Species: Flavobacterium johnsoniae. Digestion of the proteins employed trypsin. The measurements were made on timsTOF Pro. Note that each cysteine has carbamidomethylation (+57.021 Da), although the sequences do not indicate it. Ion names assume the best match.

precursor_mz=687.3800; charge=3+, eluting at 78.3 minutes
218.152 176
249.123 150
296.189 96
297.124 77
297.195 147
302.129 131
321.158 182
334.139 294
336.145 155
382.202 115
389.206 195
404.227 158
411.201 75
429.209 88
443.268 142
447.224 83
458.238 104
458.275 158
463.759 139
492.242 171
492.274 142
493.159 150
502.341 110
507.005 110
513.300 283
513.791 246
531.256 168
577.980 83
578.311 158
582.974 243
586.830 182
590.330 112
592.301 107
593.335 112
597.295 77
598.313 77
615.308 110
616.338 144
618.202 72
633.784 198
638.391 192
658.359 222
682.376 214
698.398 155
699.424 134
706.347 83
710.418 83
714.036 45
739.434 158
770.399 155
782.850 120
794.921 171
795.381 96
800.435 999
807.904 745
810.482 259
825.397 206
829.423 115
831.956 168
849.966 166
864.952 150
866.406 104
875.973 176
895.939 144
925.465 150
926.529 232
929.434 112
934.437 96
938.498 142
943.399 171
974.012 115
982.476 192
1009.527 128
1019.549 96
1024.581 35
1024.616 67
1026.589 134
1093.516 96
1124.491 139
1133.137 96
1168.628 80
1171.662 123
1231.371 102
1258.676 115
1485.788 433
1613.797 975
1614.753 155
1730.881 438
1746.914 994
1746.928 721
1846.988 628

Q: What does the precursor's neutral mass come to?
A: By the relation M = (m/z − 1.00728) × 3, M is 2059.118 Da.

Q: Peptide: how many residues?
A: 20 amino acid residues.

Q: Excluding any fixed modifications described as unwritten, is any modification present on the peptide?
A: No, nothing to report.

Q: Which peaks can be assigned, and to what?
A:
- 218.152: y2
- 638.391: y6
- 739.434: y7
- 810.482: y8
- 1024.581: y10
- 1171.662: y11
- 1258.676: y12
- 658.359: y13++
- 1485.788: y15
- 800.435: y16++
- 1746.914: y17
- 582.974: y17+++
- 974.012: y19++
- 864.952: y17-H2O++
- 443.268: b4-H2O
- 615.308: b6-NH3

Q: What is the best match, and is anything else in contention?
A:
#1 ITVFNGLGSFVDATHIAVAK (confidence 0.99)